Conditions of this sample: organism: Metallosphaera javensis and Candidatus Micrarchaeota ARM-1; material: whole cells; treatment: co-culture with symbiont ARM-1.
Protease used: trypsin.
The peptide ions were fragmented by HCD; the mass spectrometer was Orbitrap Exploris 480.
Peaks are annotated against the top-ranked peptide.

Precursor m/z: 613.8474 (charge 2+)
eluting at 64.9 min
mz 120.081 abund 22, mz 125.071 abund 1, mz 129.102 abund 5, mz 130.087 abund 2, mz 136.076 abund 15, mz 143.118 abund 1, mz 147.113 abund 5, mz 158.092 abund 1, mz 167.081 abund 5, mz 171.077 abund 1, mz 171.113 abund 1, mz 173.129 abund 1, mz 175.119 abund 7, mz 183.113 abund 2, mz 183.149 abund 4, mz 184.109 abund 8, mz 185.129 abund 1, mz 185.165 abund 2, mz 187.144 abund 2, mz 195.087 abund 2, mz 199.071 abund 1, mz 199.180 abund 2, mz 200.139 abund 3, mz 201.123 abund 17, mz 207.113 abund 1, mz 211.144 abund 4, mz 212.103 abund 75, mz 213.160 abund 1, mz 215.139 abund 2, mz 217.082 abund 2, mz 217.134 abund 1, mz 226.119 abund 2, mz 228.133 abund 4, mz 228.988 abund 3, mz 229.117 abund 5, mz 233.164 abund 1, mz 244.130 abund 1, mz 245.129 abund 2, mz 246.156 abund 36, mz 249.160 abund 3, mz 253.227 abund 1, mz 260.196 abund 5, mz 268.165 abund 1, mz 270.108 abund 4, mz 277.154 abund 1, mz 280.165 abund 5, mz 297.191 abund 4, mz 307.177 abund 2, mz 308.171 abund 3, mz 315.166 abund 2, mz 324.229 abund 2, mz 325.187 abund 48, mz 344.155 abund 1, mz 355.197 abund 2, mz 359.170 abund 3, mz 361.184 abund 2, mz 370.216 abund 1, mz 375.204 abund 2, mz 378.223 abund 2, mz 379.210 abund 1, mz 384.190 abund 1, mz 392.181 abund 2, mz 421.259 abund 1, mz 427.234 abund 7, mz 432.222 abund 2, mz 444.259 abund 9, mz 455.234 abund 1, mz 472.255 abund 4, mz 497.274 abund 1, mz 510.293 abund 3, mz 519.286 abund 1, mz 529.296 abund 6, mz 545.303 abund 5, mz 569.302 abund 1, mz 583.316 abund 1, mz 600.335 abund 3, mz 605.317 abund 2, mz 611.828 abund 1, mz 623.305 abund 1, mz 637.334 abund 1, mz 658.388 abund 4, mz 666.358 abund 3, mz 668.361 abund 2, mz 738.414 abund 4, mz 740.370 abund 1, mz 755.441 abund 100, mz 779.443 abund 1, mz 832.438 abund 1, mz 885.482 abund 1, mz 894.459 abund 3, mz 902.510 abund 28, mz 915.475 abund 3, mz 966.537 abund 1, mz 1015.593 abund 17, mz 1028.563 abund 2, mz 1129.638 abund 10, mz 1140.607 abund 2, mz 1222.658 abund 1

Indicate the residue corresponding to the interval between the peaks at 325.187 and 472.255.
The difference is 147.068, which corresponds to phenylalanine (F), residue mass 147.068.

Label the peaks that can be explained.
175.119 = y1 | 246.156 = y2 | 361.184 = y3 | 432.222 = y4 | 545.303 = y5 | 658.388 = y6 | 755.441 = y7 | 378.223 = y7^2 | 902.510 = y8 | 1015.593 = y9 | 1129.638 = y10 | 212.103 = b2 | 325.187 = b3 | 472.255 = b4 | 569.302 = b5 | 158.092 = y1-NH3 | 344.155 = y3-NH3 | 738.414 = y7-NH3 | 885.482 = y8-NH3 | 307.177 = b3-H2O | 184.109 = a2 | 297.191 = a3 | 444.259 = a4 | 183.149 = int(PI-CO) | 185.129 = int(LA) | 200.139 = int(NL-CO) | 211.144 = int(PI) | 217.134 = int(FP-CO) | 228.133 = int(NL) | 245.129 = int(FP) | 324.229 = int(PIL) | 375.204 = int(NLF) | 510.293 = int(PILAD) | 120.081 = imm F

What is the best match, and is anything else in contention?
PNLFPILADAR (prob. 98%)

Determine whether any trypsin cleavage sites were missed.
Missed sites: 0.

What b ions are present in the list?
b2, b3, b4 and b5.

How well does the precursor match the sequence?
Theoretical m/z = 613.8482, thus error = -1.4 ppm.

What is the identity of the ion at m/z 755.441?
The peak at m/z 755.441 is assigned to y7, which represents the last 7 residues (PILADAR), charge 1+.